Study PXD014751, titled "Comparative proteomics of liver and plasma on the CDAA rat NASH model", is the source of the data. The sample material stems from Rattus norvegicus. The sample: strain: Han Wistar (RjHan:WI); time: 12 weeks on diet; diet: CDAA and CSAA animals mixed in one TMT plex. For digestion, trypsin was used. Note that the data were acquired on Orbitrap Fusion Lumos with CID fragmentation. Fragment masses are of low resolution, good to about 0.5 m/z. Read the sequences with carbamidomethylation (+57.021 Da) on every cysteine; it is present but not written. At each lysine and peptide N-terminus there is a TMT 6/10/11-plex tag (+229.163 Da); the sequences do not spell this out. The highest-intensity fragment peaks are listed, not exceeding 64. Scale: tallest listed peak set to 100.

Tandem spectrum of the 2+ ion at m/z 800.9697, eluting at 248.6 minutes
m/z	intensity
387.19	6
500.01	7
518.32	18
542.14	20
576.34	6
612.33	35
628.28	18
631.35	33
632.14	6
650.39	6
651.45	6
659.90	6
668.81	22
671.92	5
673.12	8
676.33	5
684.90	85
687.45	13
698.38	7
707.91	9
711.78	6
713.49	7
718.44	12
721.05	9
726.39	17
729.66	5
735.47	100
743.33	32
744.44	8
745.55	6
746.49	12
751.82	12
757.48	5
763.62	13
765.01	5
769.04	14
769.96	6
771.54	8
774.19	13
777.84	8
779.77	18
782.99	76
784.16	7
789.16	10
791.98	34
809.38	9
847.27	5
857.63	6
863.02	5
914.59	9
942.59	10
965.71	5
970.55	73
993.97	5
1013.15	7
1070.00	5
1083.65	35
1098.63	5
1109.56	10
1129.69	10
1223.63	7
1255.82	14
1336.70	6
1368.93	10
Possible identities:
1) EISQLGIIGDITL (very high)
Modifications: only the fixed ones; Precursor error: -2.4 ppm; Bond coverage: 7 of 12; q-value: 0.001; Precursor neutral mass: 1599.925 Da; Termini: one end was not made by the enzyme
Annotated peaks: y5 at 518.32 | y6 at 631.35 | b4 at 687.45 | y7-H2O at 726.39 | y7 at 744.44 | prec-H2O++ at 791.98 | b6 at 857.63 | y9 at 914.59 | a7 at 942.59 | b7 at 970.55 | b8 at 1083.65 | y11 at 1129.69 | b10 at 1255.82 | b11 at 1368.93